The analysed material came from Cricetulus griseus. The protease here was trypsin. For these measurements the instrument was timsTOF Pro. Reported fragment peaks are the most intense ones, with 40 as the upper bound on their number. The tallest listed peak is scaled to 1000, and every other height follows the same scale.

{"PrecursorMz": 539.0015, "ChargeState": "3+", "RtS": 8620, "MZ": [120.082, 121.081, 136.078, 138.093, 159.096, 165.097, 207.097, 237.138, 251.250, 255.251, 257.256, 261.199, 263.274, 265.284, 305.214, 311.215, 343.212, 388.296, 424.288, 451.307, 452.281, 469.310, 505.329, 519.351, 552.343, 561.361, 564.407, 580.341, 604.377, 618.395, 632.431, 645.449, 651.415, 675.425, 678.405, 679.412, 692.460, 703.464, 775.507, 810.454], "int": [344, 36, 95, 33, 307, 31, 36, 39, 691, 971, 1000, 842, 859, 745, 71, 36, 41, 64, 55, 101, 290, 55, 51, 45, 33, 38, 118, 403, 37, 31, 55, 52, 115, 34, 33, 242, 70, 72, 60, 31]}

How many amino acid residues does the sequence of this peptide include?
Its length is 8 residues.

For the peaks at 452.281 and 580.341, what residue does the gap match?
The match is glutamine (Q): gap 128.060, residue mass 128.059.

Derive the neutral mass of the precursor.
A neutral mass of 1613.983 Da follows from (m/z − 1.00728) × 3.

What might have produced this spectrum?
(tmtpro)-FQVMIQK(tmtpro)L
Estimated confidence: confident, 99%
Close rivals: n/a

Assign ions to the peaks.
564.407 [y2+], 692.460 [y3+], 452.281 [b1+], 580.341 [b2+], 679.412 [b3+], 810.454 [b4+], 675.425 [y3-NH3+], 424.288 [a1+], 552.343 [a2+], 651.415 [a3+], 120.082 [immonium F], 305.214 [intact tag]